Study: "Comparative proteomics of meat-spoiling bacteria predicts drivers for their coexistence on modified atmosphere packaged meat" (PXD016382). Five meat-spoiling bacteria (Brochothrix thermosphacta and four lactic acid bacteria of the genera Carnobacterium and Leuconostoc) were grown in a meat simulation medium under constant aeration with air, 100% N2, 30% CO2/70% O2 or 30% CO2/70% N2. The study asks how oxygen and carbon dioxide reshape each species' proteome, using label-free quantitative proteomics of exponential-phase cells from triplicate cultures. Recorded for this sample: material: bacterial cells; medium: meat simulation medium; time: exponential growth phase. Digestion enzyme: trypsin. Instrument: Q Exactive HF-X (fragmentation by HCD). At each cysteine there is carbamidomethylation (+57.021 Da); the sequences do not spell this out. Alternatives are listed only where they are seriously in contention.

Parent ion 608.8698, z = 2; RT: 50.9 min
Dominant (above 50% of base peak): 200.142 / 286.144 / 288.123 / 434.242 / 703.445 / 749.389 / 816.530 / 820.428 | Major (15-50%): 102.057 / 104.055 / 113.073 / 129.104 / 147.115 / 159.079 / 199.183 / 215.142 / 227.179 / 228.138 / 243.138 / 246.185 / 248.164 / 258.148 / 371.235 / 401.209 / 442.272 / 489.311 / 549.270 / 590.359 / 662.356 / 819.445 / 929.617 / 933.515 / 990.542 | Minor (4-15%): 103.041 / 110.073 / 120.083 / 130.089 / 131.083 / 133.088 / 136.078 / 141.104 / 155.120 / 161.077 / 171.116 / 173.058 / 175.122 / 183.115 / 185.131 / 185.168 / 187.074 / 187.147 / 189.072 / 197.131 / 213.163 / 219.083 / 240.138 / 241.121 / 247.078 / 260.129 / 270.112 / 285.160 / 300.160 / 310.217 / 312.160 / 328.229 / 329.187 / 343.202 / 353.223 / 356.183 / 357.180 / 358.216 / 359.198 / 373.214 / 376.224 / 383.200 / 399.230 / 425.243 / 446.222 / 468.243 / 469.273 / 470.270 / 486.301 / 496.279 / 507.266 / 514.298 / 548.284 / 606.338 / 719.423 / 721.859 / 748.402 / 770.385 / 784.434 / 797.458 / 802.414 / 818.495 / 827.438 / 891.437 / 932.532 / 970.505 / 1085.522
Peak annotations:
| m/z | ion |
|---|---|
| 102.06 | E immonium |
| 129.10 | y1-H2O |
| 130.09 | y1-NH3 |
| 131.08 | a2 |
| 147.12 | y1 |
| 159.08 | b2 |
| 248.16 | y2 |
| 260.13 | a3 |
| 270.11 | b3-H2O |
| 288.12 | b3 |
| 300.16 | internal GEL |
| 310.22 | internal ILT-H2O |
| 328.23 | internal ILT |
| 343.20 | internal TLQ |
| 358.22 | y3-H2O |
| 359.20 | y3-NH3 |
| 373.21 | a4 |
| 376.22 | y3 |
| 383.20 | b4-H2O |
| 401.21 | b4 |
| 486.30 | a5 |
| 489.31 | y4 |
| 496.28 | b5-H2O |
| 514.30 | b5 |
| 590.36 | y5 |
| 703.45 | y6 |
| 816.53 | y7 |
| 929.62 | y8 |
Match: TGELILTLQTK
ID confidence: near certain, 99%
Mods: none; Chemical formula: C54H97N13O18; Error: +14.4 ppm; Explained intensity: 34%; Cleavages seen: 9 of 10; Source protein: YhgE/Pip domain-containing protein (MX635_01575, A0AAW8RBW9); Position in protein: 265-275; Neutral mass: 1215.725 Da; Residues the ladder does not order: T1-G2